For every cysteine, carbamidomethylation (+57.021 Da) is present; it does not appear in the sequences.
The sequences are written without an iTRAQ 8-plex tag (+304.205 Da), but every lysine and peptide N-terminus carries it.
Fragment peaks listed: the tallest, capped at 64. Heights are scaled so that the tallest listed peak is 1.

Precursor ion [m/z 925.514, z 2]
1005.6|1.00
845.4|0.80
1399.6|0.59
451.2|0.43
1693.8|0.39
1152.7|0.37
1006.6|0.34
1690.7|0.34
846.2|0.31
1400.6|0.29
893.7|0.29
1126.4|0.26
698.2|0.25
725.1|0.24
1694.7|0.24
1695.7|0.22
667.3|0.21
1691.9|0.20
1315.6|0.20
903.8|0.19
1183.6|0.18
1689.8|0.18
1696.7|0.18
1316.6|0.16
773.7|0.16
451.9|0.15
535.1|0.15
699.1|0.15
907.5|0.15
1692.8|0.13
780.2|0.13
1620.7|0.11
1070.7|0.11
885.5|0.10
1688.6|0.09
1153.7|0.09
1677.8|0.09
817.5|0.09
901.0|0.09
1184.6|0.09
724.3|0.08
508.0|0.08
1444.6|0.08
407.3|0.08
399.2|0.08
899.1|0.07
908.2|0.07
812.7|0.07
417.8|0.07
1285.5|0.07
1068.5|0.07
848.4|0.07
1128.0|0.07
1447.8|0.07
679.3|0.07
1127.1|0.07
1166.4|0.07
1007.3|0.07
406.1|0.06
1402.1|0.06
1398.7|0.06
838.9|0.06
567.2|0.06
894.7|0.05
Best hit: TEYFPQLTDK (99%)
Modifications: only the fixed ones
Chemical formula: C71[13C]14H132N18[15N]2O25
Theoretical neutral mass: 1849.0083 Da
Bond coverage: 6 of 9
Protein's organism: Saccharomyces cerevisiae
Fragment matches:
1005.6|1.00 <y6>
845.4|0.80 <b4>
1399.6|0.59 <b9>
451.2|0.43 <y1>
1693.8|0.39 <unassigned>
1152.7|0.37 <y7>
1006.6|0.34 <y6 iso1>
1690.7|0.34 <unassigned>
846.2|0.31 <b4 iso1>
1400.6|0.29 <b9 iso1>
893.7|0.29 <unassigned>
1126.4|0.26 <unassigned>
698.2|0.25 <b3>
725.1|0.24 <unassigned>
1694.7|0.24 <unassigned>
1695.7|0.22 <unassigned>
667.3|0.21 <y3>
1691.9|0.20 <unassigned>
1315.6|0.20 <y8>
903.8|0.19 <unassigned>
1183.6|0.18 <b7>
1689.8|0.18 <unassigned>
1696.7|0.18 <unassigned>
1316.6|0.16 <y8 iso1>
773.7|0.16 <unassigned>
451.9|0.15 <unassigned>
535.1|0.15 <b2>
699.1|0.15 <b3 iso1>
907.5|0.15 <unassigned>
1692.8|0.13 <unassigned>
780.2|0.13 <unassigned>
1620.7|0.11 <unassigned>
1070.7|0.11 <unassigned>
885.5|0.10 <unassigned>
1688.6|0.09 <unassigned>
1153.7|0.09 <y7 iso1>
1677.8|0.09 <unassigned>
817.5|0.09 <unassigned>
901.0|0.09 <unassigned>
1184.6|0.09 <b7 iso1>
724.3|0.08 <unassigned>
508.0|0.08 <unassigned>
1444.6|0.08 <y9>
407.3|0.08 <unassigned>
399.2|0.08 <unassigned>
899.1|0.07 <unassigned>
908.2|0.07 <unassigned>
812.7|0.07 <unassigned>
417.8|0.07 <unassigned>
1285.5|0.07 <unassigned>
1068.5|0.07 <unassigned>
848.4|0.07 <unassigned>
1128.0|0.07 <unassigned>
1447.8|0.07 <unassigned>
679.3|0.07 <unassigned>
1127.1|0.07 <unassigned>
1166.4|0.07 <b7-NH3>
1007.3|0.07 <unassigned>
406.1|0.06 <b1>
1402.1|0.06 <unassigned>
1398.7|0.06 <unassigned>
838.9|0.06 <unassigned>
567.2|0.06 <unassigned>
894.7|0.05 <unassigned>

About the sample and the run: Organism: Saccharomyces cerevisiae. Proteins were digested with trypsin. Spectra were acquired by CID fragmentation. The fragment scans are low resolution (about ±0.5 m/z).